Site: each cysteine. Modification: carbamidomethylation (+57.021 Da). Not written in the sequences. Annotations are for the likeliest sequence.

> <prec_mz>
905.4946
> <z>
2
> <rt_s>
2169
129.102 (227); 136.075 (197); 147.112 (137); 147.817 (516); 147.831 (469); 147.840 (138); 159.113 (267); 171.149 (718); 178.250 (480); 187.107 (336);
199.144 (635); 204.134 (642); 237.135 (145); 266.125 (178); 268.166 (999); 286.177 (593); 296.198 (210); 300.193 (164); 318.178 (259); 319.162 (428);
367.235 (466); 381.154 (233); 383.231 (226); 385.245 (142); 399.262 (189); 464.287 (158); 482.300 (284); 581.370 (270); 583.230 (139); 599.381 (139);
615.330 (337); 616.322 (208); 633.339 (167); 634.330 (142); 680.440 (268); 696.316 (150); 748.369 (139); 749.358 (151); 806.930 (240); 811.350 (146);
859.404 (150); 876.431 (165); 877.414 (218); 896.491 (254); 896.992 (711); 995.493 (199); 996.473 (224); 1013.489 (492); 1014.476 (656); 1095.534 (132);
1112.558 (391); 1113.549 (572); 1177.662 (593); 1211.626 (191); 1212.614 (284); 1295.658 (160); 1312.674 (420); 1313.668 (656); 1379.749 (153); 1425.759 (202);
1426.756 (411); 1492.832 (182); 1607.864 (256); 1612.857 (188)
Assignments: y1 +K = 147.112, y2 +G = 204.134, y3 +N = 318.178, y5 +W[+15.9949]L = 633.339, y6 +D = 748.369, y7 +Q = 876.431, y8 +H = 1013.489, y9 +V = 1112.558, y10 +V = 1211.626, y11 +T = 1312.674, y12 +L = 1425.759, b2 +VV = 199.144, b3 +S = 286.177, b4 +V = 385.245, b6 +LT = 599.381, b11 = 1177.662, b12 +W[+15.9949] = 1379.749, b13 +L = 1492.832, y1-H2O = 129.102, y2-NH3 = 187.107, y5-NH3 = 616.322, y7-NH3 = 859.404, y8-H2O = 995.493, y8-NH3 = 996.473, y9-NH3 = 1095.534, y11-NH3 = 1295.658, b3-H2O = 268.166, b4-H2O = 367.235, b6-H2O = 581.370, b7-H2O = 680.440, a2 = 171.149, parent-H2O²⁺ = 896.491, parent-NH3²⁺ = 896.992, int. VH = 237.135, int. HQ = 266.125, int. SVL = 300.193, int. HQD = 381.154, int. VSVL = 399.262, int. HQDW[+15.9949] = 583.230, y11 iso1 = 1313.668
First choice: VVSVLTVVHQDW[+15.9949]LNGK
Confidence: 0.90
Modified residues: oxidation on W12
Calculated monoisotopic mass: 1808.9785 Da
Share of listed intensity explained: 64%
Bonds covered: 14 of 15
Source protein: Immunoglobulin heavy constant gamma 2 (IGHG2, P01859)
Protein positions: 181-196
Taxon: Homo sapiens
Neutral mass: 1808.975 Da
Order not shown by the fragments: none

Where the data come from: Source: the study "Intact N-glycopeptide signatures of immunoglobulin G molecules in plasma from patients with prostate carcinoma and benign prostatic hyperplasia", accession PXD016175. Organism: Homo sapiens. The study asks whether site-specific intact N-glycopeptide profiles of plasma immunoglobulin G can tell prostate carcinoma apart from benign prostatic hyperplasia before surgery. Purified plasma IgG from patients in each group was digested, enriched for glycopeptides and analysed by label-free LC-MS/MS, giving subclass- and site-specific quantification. Conditions of this sample: material: blood plasma, purified IgG; clinical group: prostate carcinoma; extract: HILIC N-glycopeptide enrichment. Proteins were cut into peptides with trypsin. Acquired on Orbitrap Fusion Lumos with HCD.